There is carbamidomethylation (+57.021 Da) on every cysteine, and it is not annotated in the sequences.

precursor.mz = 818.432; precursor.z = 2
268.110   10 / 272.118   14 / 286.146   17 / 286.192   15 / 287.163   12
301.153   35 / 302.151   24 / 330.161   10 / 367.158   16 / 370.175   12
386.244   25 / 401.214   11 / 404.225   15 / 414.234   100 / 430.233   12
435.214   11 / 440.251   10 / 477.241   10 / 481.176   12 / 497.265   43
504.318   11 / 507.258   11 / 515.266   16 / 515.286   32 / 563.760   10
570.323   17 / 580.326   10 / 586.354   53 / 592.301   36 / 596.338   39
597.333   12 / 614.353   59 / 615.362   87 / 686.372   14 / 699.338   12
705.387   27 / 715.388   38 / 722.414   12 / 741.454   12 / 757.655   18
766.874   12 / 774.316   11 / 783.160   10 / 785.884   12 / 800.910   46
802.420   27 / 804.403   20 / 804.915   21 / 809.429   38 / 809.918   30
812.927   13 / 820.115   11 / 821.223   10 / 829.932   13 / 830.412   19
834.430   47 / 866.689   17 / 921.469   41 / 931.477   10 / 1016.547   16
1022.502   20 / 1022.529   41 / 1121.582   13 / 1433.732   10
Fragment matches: {"414.234": "b4", "614.353": "b6", "586.354": "a6", "834.430": "y7", "497.265": "b5-18", "921.469": "y8", "596.338": "b6-18", "809.429": "prec-18^2", "715.388": "b7", "592.301": "y5", "301.153": "b3", "515.286": "b5", "809.918": "prec-17^2", "705.387": "y6", "802.420": "b8", "1022.502": "y9", "286.146": "y2-17", "404.225": "y3", "1121.582": "y10", "597.333": "b6-17", "931.477": "b9", "1433.732": "y13-17"}
Peptide call: GKDITVTSELSTTQR, probability 99%
Mods: none
Explained intensity: 51%
Bonds covered: 9 of 14
From protein: photosystem I (psaB, D9IXI4)
Residues: 320-334
Observed mass: 1634.849 Da
Order not shown by the fragments: G1-D3, S11-T12, T13-R15

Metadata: The sample comes from Chromera velia. Sample conditions: extract: in-gel tryptic digest. The proteins underwent trypsin digestion. The data come from timsTOF SCP.